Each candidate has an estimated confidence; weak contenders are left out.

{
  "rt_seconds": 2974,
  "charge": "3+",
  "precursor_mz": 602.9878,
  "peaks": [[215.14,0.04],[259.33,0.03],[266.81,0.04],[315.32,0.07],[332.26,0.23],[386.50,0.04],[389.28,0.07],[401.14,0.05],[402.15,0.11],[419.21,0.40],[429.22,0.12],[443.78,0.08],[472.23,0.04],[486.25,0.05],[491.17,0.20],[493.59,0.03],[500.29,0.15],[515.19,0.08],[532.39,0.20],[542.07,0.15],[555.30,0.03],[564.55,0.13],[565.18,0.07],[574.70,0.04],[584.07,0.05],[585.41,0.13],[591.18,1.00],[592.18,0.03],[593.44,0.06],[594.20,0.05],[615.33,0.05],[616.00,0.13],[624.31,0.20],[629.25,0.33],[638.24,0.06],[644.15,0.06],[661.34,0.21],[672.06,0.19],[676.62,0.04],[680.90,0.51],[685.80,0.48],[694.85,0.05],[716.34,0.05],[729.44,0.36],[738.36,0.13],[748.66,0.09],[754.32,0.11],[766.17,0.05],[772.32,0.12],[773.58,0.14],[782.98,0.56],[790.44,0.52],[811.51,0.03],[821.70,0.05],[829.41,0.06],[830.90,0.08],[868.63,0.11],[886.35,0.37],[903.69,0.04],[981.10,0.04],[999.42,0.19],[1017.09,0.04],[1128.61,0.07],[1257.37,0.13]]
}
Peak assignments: 332.26 y3 +GQK, 419.21 y4 +S, 532.39 y5 +L, 266.81 y5 2+, 661.34 y6 +E, 790.44 y7 +E, 624.31 y11 2+, 680.90 y12 2+ +L, 754.32 y13 2+ +F, 782.98 y14 2+ +G, 694.85 b12 2+, 738.36 b13 2+ +S, 615.33 y11-H2O 2+, 672.06 y12-H2O 2+, 429.22 b4-H2O, 500.29 b9-H2O 2+, 1128.61 b10-H2O, 729.44 b13-H2O 2+, 215.14 a2, 402.15 y4-NH3 or b7 2+
Proposed peptides:
  ELGFLDKTIEELSGQK | very strong, 99%
Theoretical neutral mass: 1805.9411 Da
Precursor error: +0.3 ppm
Cleavages seen: 9 of 15
Source protein: Carbamoyl phosphate synthase large chain (carB, A0ABY6HHP3)
Protein positions: 487-502
Neutral mass: 1805.942 Da
Order not fixed by the main ion series: E1-L2, D6-I9, G14-K16

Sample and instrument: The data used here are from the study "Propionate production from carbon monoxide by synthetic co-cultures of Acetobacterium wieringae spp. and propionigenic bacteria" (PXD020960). Species listed for the study: Acetobacterium wieringae and Anaerotignum neopropionicum DSM 3847. Sample details: strain: Acetobacterium wieringae strain JM + Anaerotignum neopropionicum DSM 3847; material: cell pellet; treatment: carbon monoxide with 20 mM acetate; medium: basal medium with 1 mM formate, 0.1 g/L yeast extract, 20 mM acetate, CO/N2/CO2 (50:30:20) headspace; time: day 15; extract: SDS lysate, in-gel trypsin digest; fraction: gel slice 1. Protease used: trypsin. Measured on LTQ Orbitrap (CID). Fragments were measured at unit resolution, so match them within 0.5 m/z.